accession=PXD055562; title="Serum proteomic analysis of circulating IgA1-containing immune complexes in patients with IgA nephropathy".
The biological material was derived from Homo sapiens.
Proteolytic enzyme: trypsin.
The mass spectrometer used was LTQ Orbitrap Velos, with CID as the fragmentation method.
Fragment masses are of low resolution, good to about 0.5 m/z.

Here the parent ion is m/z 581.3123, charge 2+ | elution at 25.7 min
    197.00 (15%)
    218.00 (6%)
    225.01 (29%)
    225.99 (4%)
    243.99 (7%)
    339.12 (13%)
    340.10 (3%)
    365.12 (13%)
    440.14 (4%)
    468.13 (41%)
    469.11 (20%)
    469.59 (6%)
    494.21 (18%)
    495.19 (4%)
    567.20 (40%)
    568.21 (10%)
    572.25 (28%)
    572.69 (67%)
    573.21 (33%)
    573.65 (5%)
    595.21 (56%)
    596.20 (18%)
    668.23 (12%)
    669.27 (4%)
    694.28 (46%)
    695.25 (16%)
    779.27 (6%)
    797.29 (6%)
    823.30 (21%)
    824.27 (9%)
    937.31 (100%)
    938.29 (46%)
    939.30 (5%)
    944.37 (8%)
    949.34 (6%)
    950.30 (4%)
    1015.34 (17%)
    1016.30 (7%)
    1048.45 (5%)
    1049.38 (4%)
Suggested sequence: not identified